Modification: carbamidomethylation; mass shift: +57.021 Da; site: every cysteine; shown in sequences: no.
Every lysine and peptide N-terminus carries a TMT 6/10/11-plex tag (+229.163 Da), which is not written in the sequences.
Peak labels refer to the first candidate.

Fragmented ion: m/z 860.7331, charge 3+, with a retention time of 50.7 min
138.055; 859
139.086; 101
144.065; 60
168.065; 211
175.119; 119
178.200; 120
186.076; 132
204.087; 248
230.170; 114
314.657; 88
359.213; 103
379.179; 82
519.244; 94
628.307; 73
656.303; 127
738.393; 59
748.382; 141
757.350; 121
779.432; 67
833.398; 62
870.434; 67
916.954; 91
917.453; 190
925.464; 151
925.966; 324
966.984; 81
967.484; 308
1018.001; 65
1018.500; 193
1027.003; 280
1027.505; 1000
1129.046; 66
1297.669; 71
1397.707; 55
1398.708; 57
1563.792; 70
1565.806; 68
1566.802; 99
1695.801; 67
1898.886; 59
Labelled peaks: 175.12: y1, 738.39: y5, 359.21: b1, 519.24: b2, 656.30: b3, 757.35: b4, 379.18: b4++, 870.43: b5, 628.31: a3, 138.06: oxonium HexNAc fragment, 144.07: oxonium HexNAc fragment, 168.07: oxonium HexNAc-2H2O, 186.08: oxonium HexNAc-H2O, 204.09: oxonium HexNAc, 925.46: Y0++, 1027.00: Y1++, 230.17: intact tag, 925.97: Y0++ 13C
Peptide matches:
1) ECHTIQN(HexNAc2Hex2)YTLWR	highly likely, 90%
Formula: C107[13C]4H171N24[15N]O43S
Error: -0.5 ppm
Backbone bonds with an ion: 7 of 11
Protein match: Cathepsin Z (Ctsz, Q9WUU7)
Residues: 180-191
Residues whose order the peaks leave open: Q6-N7, Y8-W11

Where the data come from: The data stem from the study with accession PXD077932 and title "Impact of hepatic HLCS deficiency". organism=Mus musculus. Conditions of this sample: run type: fraction series; material: liver; genotype: Hlcs floxed; time: 24 h fasted; tmt mix: eGFP-injected control and iCre-injected Hlcs liver knockout; fraction: 13. The enzyme used for digestion was trypsin. Acquisition: HCD on Orbitrap Fusion Lumos.